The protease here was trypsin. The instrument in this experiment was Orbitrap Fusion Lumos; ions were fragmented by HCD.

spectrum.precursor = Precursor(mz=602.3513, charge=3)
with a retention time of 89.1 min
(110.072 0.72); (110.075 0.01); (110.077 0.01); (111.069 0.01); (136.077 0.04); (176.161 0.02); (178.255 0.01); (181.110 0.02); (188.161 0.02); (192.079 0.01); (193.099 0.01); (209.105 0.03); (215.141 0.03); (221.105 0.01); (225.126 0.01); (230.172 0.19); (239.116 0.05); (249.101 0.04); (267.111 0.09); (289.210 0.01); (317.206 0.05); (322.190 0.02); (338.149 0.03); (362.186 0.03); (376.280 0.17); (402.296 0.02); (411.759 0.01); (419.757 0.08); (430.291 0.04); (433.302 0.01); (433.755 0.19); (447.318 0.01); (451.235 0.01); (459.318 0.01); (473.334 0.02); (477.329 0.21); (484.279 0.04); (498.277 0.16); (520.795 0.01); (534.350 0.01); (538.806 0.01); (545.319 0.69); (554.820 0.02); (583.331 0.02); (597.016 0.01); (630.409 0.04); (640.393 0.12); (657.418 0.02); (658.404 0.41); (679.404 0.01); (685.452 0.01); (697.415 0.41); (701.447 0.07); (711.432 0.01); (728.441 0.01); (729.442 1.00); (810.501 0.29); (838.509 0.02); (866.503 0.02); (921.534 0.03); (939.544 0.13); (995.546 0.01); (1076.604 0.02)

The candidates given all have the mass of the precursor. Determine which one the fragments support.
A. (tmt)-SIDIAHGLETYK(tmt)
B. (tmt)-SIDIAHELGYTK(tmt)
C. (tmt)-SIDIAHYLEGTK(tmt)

Choose B, (tmt)-SIDIAHELGYTK(tmt).

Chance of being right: 99%
Peaks accounted for:
* 376.280 = y1
* 477.329 = y2
* 640.393 = y3
* 697.415 = y4
* 810.501 = y5
* 939.544 = y6
* 1076.604 = y7
* 538.806 = y7^2+
* 317.206 = b1
* 430.291 = b2
* 545.319 = b3
* 658.404 = b4
* 729.442 = b5
* 866.503 = b6
* 433.755 = b6^2+
* 995.546 = b7
* 498.277 = b7^2+
* 554.820 = b8^2+
* 583.331 = b9^2+
* 459.318 = y2-18
* 679.404 = y4-18
* 921.534 = y6-18
* 711.432 = b5-18
* 289.210 = a1
* 402.296 = a2
* 630.409 = a4
* 701.447 = a5
* 838.509 = a6
* 181.110 = internal AH-28
* 209.105 = internal AH
* 239.116 = internal HE-28
* 249.101 = internal HE-18
* 267.111 = internal HE
* 322.190 = internal IAH
* 338.149 = internal AHE
* 451.235 = internal IAHE
* 110.072 = imm H
* 136.077 = imm Y
* 230.172 = cleaved tag